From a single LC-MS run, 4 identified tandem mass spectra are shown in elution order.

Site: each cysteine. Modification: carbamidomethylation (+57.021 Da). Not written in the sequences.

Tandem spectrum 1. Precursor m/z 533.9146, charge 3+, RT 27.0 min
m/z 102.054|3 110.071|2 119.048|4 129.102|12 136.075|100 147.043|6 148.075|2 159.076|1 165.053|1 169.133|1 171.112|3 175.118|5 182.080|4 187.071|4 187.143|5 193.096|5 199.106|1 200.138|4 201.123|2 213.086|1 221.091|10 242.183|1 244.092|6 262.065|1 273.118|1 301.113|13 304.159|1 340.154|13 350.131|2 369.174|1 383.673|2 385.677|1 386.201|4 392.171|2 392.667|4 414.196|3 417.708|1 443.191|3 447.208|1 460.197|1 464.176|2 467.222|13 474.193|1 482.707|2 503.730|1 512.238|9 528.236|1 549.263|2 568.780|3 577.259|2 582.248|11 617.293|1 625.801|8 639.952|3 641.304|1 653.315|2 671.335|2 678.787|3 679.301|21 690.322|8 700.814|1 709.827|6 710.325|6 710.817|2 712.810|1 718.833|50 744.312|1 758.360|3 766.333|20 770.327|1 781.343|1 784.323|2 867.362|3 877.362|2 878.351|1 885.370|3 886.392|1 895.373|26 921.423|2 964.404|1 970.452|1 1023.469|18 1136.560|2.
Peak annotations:
m/z 175.12: y1
m/z 304.16: y2
m/z 467.22: y3
m/z 582.25: y4
m/z 679.30: y5
m/z 340.15: y5^2
m/z 766.33: y6
m/z 383.67: y6^2
m/z 895.37: y7
m/z 1023.47: y8
m/z 512.24: y8^2
m/z 1136.56: y9
m/z 568.78: y9^2
m/z 625.80: y10^2
m/z 690.32: y11^2
m/z 718.83: y12^2
m/z 221.09: b2
m/z 350.13: b3
m/z 464.18: b4
m/z 577.26: b5
m/z 921.42: b8
m/z 877.36: y7-18
m/z 878.35: y7-17
m/z 503.73: y8-17^2
m/z 617.29: y10-17^2
m/z 709.83: y12-18^2
m/z 710.33: y12-17^2
m/z 193.10: a2
m/z 549.26: a5
m/z 528.24: prec-17^3
m/z 159.08: GE-28 internal
m/z 187.07: GE internal
m/z 213.09: PD internal
m/z 242.18: IK internal
m/z 244.09: EN internal
m/z 301.11: GEN internal
m/z 414.20: GENI internal
m/z 102.05: immonium E
m/z 136.08: immonium Y
Sequences that fit:
1. YGENIKESPDYER (confidence 0.99)

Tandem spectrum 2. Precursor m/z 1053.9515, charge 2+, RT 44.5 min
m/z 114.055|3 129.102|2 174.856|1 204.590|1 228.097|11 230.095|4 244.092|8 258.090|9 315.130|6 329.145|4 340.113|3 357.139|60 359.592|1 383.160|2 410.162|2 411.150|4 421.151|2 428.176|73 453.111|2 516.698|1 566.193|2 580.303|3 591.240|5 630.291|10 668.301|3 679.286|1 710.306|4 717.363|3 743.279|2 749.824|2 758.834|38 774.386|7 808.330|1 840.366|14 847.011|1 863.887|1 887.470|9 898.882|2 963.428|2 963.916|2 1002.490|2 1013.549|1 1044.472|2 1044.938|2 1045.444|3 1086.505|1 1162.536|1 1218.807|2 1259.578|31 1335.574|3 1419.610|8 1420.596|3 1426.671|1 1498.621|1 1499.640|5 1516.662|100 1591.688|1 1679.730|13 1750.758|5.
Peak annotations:
m/z 580.30: y4
m/z 717.36: y5
m/z 774.39: y6
m/z 887.47: y7
m/z 1002.49: y8
m/z 1162.54: y9
m/z 1259.58: y10
m/z 630.29: y10^2
m/z 1419.61: y11
m/z 710.31: y11^2
m/z 1516.66: y12
m/z 758.83: y12^2
m/z 1679.73: y13
m/z 840.37: y13^2
m/z 1750.76: y14
m/z 114.06: b1
m/z 228.10: b2
m/z 357.14: b3
m/z 428.18: b4
m/z 591.24: b5
m/z 898.88: b15^2
m/z 1499.64: y12-17
m/z 749.82: y12-18^2
m/z 340.11: b3-17
m/z 410.16: b4-18
m/z 411.15: b4-17
m/z 329.15: a3
m/z 1044.94: prec-18^2
m/z 1045.44: prec-17^2
m/z 230.10: PC-28 internal
m/z 244.09: NE internal
m/z 258.09: PC internal
m/z 315.13: NEA internal
m/z 421.15: YPC internal
m/z 743.28: PCPCDI internal
Sequences that fit:
1. (ac)-ANEAYPCPCDIGHRLEY (confidence 0.99)

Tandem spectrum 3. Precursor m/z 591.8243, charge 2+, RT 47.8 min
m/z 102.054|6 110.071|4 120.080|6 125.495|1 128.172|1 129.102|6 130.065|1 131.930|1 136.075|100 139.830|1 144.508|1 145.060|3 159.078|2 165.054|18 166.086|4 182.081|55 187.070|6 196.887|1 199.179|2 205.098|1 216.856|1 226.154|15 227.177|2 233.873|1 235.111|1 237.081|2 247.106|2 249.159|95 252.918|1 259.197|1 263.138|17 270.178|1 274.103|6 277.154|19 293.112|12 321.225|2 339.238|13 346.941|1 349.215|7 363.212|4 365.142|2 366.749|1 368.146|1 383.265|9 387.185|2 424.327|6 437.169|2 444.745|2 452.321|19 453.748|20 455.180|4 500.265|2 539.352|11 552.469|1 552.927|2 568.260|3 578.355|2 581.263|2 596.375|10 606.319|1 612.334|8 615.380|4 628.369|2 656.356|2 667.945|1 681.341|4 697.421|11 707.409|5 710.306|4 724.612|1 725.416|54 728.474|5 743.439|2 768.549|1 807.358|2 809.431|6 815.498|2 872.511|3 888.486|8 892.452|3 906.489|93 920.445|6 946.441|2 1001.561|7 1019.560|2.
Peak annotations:
m/z 182.08: y1
m/z 368.15: y3
m/z 455.18: y4
m/z 568.26: y5
m/z 681.34: y6
m/z 809.43: y7
m/z 906.49: y8
m/z 453.75: y8^2
m/z 1019.56: y9
m/z 277.15: b2
m/z 615.38: b5
m/z 728.47: b6
m/z 815.50: b7
m/z 872.51: b8
m/z 1001.56: b9
m/z 293.11: y2-18
m/z 437.17: y4-18
m/z 888.49: y8-18
m/z 444.75: y8-18^2
m/z 249.16: a2
m/z 145.06: SG internal
m/z 187.07: GE internal
m/z 199.18: LI-28 internal
m/z 226.15: PK internal
m/z 227.18: LI internal
m/z 274.10: SGE internal
m/z 339.24: LPK internal
m/z 387.19: ISGE internal
m/z 452.32: LPKL internal
m/z 539.35: PKLIS internal
m/z 596.38: PKLISG internal
m/z 102.05: immonium E
m/z 136.08: immonium Y
Sequences that fit:
1. YLPKLISGEY (confidence 0.99)

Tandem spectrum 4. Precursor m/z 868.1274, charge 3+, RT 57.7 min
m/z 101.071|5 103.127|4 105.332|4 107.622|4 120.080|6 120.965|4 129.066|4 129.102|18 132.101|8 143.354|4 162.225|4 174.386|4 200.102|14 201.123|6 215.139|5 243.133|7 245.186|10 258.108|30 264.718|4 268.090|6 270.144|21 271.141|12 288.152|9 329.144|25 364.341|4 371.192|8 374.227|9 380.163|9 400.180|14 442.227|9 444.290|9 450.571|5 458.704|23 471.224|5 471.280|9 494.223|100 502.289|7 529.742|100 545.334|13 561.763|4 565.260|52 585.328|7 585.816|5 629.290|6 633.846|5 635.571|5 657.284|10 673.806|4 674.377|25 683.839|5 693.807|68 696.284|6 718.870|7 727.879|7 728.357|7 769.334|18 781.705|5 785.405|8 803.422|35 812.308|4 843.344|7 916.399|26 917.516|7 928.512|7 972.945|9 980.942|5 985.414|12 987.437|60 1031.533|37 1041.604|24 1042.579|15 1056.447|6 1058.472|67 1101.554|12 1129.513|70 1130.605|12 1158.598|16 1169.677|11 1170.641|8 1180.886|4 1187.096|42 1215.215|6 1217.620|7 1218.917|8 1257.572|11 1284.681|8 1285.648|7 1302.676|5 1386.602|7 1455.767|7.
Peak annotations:
m/z 132.10: y1
m/z 444.29: y4
m/z 545.33: y5
m/z 674.38: y6
m/z 803.42: y7
m/z 1031.53: y9
m/z 1130.61: y10
m/z 1217.62: y11
m/z 1101.55: y20^2
m/z 288.15: b3
m/z 928.51: b8
m/z 1041.60: b9
m/z 585.33: b11^2
m/z 1284.68: b12
m/z 785.41: y7-18
m/z 270.14: b3-18
m/z 633.85: b12-18^2
m/z 727.88: b14-18^2
m/z 728.36: b14-17^2
Sequences that fit:
1. SSILEERILGADTSVDLEETGRVL (confidence 0.99)

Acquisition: In terms of species, the sample is from Homo sapiens. Precursors were fragmented using HCD.